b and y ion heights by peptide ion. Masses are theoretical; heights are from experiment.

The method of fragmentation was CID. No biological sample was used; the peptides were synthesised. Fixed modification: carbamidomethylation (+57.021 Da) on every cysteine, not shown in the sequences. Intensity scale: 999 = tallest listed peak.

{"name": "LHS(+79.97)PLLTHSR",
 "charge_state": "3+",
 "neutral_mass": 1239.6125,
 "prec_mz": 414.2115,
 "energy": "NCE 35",
 "masses": [175.119,200.109,251.150,258.104,262.151,307.174,314.646,363.716,399.210,418.149,421.712,490.242,495.742,500.258,515.201,533.758,564.271,613.342,628.285,726.426,741.370,823.478,842.417],
 "heights": [69,194,999,208,222,319,42,125,652,42,28,69,305,790,333,14,153,402,361,42,83,14,14],
 "annotation": ["y1","y3²⁺","b2","b4²⁺","y2","y5²⁺","b5²⁺","y6²⁺","y3","b3","b7²⁺","b8²⁺","y8²⁺","y4","b4","b9²⁺","y9²⁺","y5","b5","y6","b6","y7","b7"]}

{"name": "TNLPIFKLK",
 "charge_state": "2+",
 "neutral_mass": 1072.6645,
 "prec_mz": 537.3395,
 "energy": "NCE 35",
 "masses": [216.098,260.197,324.726,329.182,373.252,388.292,407.745,426.235,429.794,464.287,486.816,648.444,686.387,745.497,814.482,858.581,927.566],
 "heights": [430,90,10,150,80,30,40,40,100,60,80,50,30,999,60,210,90],
 "annotation": ["b2","y2","y5²⁺","b3","y6²⁺","y3","b7²⁺","b4","y7²⁺","b8²⁺","y8²⁺","y5","b6","y6","b7","y7","b8"]}

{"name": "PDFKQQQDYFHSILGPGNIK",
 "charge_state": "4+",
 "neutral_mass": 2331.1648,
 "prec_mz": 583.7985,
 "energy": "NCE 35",
 "masses": [213.087,260.197,264.661,293.171,349.713,360.155,372.687,374.240,406.255,431.261,436.717,449.771,478.886,488.250,494.230,507.897,518.301,528.314,530.275,545.591,572.962,575.762,591.835,602.293,616.309,649.296,653.651,658.346,673.367,691.666,698.420,707.369,717.826,729.360,730.880,744.367,745.711,761.341,794.910,811.504,817.884,858.939,874.426,898.536,902.936,922.968,979.973,987.453,1036.995],
 "heights": [80,20,50,10,20,30,20,20,10,30,30,10,380,20,120,999,50,240,310,230,30,430,10,130,30,70,30,90,90,60,709,729,190,30,110,30,470,110,40,140,160,20,50,120,50,30,20,20,60],
 "annotation": ["b2","y2","y5²⁺","y6²⁺","y7²⁺","b3","b6²⁺","y3","y8²⁺","y4","b7²⁺","y9²⁺","b11³⁺","b4","b8²⁺","b12³⁺","y10²⁺","y5","y14³⁺","b13³⁺","y15³⁺","b9²⁺","y11²⁺","b15³⁺","b5","b10²⁺","b17³⁺","y17³⁺","y12²⁺","b18³⁺","y7","y18³⁺","b11²⁺","b19³⁺","y13²⁺","b6","y19³⁺","b12²⁺","y14²⁺","y8","b13²⁺","y15²⁺","b14²⁺","y9","b15²⁺","y16²⁺","b17²⁺","b8","b18²⁺"]}

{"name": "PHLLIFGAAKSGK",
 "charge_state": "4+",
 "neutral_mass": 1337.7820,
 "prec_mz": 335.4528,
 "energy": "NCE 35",
 "masses": [231.147,235.119,255.813,281.171,287.689,291.166,293.508,309.682,348.203,361.223,383.216,439.758,461.287,490.298,496.300,574.371,618.357],
 "heights": [60,70,230,10,40,20,150,280,50,20,999,320,280,10,10,90,20],
 "annotation": ["b4²⁺","b2","y8³⁺","y6²⁺","b5²⁺","y3","y9³⁺","y7²⁺","b3","b6²⁺","y8²⁺","y9²⁺","b4","y5","y10²⁺","b5","y7"]}

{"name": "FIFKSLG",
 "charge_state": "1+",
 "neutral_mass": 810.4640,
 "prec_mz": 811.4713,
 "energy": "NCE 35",
 "masses": [261.160,276.155,404.250,408.228,536.323,551.319,623.355,664.403,736.439],
 "heights": [60,290,120,160,320,290,480,10,999],
 "annotation": ["b2","y3","y4","b3","b4","y5","b5","y6","b6"]}

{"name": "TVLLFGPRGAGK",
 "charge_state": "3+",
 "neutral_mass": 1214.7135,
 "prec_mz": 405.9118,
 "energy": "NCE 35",
 "masses": [201.123,314.207,321.688,395.222,427.292,451.764,508.306,557.840],
 "heights": [522,68,91,227,23,204,999,45],
 "annotation": ["b2","b3","y7²⁺","y8²⁺","b4","y9²⁺","y10²⁺","y11²⁺"]}

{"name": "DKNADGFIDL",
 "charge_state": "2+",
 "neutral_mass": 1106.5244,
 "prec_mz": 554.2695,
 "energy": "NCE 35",
 "masses": [244.129,247.129,358.172,360.213,429.209,431.209,488.722,496.756,507.281,544.236,564.303,601.258,679.330,748.326,750.367,861.410,864.410,976.437,992.505],
 "heights": [36,445,12,193,108,72,602,180,84,229,60,84,144,518,36,999,180,397,24],
 "annotation": ["b2","y2","b3","y3","b4","b8²⁺","b9²⁺","y9²⁺","y4","b5","y5","b6","y6","b7","y7","b8","y8","b9","y9"]}